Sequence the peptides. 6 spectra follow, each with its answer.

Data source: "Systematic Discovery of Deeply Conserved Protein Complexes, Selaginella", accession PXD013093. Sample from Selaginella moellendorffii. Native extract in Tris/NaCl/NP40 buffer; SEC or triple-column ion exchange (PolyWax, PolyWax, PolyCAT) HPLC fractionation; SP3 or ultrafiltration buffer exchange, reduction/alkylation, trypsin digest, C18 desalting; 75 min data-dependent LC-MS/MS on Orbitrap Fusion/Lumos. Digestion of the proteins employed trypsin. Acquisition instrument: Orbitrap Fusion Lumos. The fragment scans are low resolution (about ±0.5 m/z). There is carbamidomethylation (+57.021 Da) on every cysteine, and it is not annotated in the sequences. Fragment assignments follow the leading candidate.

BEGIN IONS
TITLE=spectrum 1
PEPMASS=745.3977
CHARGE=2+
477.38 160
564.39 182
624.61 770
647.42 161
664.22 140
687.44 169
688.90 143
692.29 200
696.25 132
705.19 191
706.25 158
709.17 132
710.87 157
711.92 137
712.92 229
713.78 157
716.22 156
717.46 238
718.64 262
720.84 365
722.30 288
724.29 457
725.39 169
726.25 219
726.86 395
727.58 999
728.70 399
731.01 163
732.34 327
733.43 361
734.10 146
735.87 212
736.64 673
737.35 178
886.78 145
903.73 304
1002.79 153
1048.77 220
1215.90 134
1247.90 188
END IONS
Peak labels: 624.61 is y12++ | 736.64 is p-H2O++ | 903.73 is y8 | 1247.90 is y12 | 647.42 is y6 | 477.38 is y4 | 1002.79 is y9 | 688.90 is y13++
Putative peptide: LEGSTVQQAVSDKK (prob. 0.99)
Modifications: none; Theoretical neutral mass: 1488.7784 Da

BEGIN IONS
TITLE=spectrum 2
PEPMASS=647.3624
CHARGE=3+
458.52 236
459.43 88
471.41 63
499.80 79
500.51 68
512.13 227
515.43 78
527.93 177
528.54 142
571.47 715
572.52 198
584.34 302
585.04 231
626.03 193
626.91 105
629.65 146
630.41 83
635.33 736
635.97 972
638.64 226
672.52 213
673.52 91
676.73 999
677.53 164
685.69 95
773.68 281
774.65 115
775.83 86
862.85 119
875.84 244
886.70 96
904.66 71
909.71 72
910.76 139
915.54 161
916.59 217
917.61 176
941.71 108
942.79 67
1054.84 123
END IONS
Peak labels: 676.73 is b13-H2O++ | 635.33 is b12++ | 571.47 is y5 | 584.34 is b11++ | 773.68 is y7 | 672.52 is y6 | 572.52 is y5 iso1 | 626.03 is b12-H2O++ | 527.93 is b10++ | 1054.84 is b10 | 774.65 is y7 iso1 | 941.71 is b9 | 886.70 is y8 | 685.69 is b13++ | 673.52 is y6 iso1 | 500.51 is y9++ | 942.79 is b9 iso1 | 471.41 is b9++
Putative peptide: TAAQDIELVLLTTPTTPR (prob. 0.90)
Modifications: none; Theoretical neutral mass: 1939.0626 Da

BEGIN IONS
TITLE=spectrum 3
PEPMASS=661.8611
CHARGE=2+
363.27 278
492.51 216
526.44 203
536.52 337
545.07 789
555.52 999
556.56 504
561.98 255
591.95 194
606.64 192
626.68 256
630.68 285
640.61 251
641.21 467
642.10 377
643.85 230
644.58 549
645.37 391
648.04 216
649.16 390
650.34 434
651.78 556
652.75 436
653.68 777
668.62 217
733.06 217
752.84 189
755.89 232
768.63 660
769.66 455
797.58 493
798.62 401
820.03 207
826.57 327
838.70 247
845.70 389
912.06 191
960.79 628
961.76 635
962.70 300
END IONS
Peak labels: 555.52 is y5 | 545.07 is y9++ | 768.63 is b6 | 960.79 is y8 | 797.58 is y7 | 363.27 is b3 | 626.68 is y10++ | 668.62 is y6 | 526.44 is b4
Putative peptide: AYQYEIPVLAR (prob. 0.99)
Modifications: none; Theoretical neutral mass: 1321.7030 Da

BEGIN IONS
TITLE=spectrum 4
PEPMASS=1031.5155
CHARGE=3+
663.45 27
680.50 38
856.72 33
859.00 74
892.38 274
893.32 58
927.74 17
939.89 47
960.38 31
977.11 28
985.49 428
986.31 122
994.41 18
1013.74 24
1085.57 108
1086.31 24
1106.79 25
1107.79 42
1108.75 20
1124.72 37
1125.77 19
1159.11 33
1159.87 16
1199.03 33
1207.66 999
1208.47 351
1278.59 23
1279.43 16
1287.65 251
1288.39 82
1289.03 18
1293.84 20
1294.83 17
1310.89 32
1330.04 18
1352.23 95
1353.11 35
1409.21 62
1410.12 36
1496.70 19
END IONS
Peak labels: 985.49 is y19++ | 892.38 is y18++ | 1085.57 is y21++ | 1288.39 is b22++ | 939.89 is y26+++ | 1107.79 is b9-NH3 | 680.50 is b5 | 1124.72 is b9 | 856.72 is y9 | 1310.89 is b10 | 663.45 is b5-NH3 | 1106.79 is b9-H2O | 1108.75 is b9-NH3 iso1 | 1125.77 is b9 iso1
Putative peptide: LYNECPFTVWPGWISNSGKPQLGTGGVK (prob. 0.90)
Modifications: only the fixed ones; Theoretical neutral mass: 3091.5226 Da; From protein: Pathogenesis-related protein 5 (SELMODRAFT_271835, D8SS08); Species: Selaginella moellendorffii

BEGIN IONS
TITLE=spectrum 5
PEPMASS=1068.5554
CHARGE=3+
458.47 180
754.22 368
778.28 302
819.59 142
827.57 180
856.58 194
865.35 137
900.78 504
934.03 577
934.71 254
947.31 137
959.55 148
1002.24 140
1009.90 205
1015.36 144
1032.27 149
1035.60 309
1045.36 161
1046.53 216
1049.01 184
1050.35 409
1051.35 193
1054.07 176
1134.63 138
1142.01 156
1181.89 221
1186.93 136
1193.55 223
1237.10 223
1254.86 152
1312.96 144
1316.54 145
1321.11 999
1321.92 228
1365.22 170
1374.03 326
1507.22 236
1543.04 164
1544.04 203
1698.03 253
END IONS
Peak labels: 1321.11 is y26++ | 754.22 is y14++ | 1374.03 is b27++ | 1698.03 is b17 | 1507.22 is y14 | 1237.10 is y24++ | 1193.55 is y23++ | 1181.89 is y11-NH3 | 1009.90 is y19++ | 1544.04 is y30-H2O++ | 458.47 is y4 | 827.57 is y15++ | 1045.36 is y20++ | 1312.96 is y12 | 819.59 is b8 | 1186.93 is b12
Putative peptide: VFM(ox)GLPASPQAAGSGYM(ox)PPNVLTSQVLPTIK (prob. 0.90)
Modifications: oxidation on M3 and oxidation on M17; Theoretical neutral mass: 3202.6406 Da

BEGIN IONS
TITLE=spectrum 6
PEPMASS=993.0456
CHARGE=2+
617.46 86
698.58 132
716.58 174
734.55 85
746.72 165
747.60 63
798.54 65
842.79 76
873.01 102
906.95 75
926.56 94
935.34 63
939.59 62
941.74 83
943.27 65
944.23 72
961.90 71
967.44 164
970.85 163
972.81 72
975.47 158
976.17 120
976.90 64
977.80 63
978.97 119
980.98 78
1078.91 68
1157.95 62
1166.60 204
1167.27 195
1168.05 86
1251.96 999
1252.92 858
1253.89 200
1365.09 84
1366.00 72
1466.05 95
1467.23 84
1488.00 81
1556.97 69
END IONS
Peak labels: 1251.96 is y12 | 1252.92 is y12 iso1 | 716.58 is b7-H2O | 970.85 is y9 | 1466.05 is y14 | 734.55 is b7 | 1365.09 is y13 | 1467.23 is y14 iso1 | 842.79 is y8 | 1366.00 is y13 iso1
Putative peptide: SFEGVTLPALQNIQGALAR (prob. 0.90)
Modifications: none; Theoretical neutral mass: 1984.0742 Da; From protein: X8 domain-containing protein (SELMODRAFT_171231, D8RG85); Species: Selaginella moellendorffii